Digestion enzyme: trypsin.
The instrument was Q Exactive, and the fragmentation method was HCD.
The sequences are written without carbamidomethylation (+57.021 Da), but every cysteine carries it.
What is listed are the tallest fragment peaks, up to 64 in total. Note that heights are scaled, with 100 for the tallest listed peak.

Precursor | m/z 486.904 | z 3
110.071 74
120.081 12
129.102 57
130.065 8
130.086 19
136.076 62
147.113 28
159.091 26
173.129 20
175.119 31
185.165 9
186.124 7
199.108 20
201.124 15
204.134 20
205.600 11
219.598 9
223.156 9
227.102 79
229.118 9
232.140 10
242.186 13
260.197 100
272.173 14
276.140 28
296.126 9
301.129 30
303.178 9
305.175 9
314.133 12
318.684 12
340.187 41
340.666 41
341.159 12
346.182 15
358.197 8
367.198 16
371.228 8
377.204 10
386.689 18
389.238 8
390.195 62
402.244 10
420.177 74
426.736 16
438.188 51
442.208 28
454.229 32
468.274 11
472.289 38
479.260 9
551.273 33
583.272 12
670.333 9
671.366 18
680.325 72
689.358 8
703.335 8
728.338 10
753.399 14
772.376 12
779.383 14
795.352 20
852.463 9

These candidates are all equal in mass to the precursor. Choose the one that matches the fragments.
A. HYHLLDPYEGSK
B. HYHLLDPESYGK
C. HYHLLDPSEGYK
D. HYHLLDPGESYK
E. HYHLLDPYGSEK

Answer: B (HYHLLDPESYGK).

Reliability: confident
Fragment annotation: 147.113: y1 | 204.134: y2 | 367.198: y3 | 454.229: y4 | 583.272: y5 | 680.325: y6 | 340.666: y6++ | 795.352: y7 | 301.129: b2 | 438.188: b3 | 219.598: b3++ | 551.273: b4 | 276.140: b4++ | 779.383: b6 | 390.195: b6++ | 129.102: y1-H2O | 130.086: y1-NH3 | 186.124: y2-H2O | 420.177: b3-H2O | 199.108: int PE-CO | 201.124: int LD-CO | 227.102: int PE | 229.118: int LD | 296.126: int PES-H2O | 314.133: int PES | 479.260: int HLLD | 110.071: H immonium | 136.076: Y immonium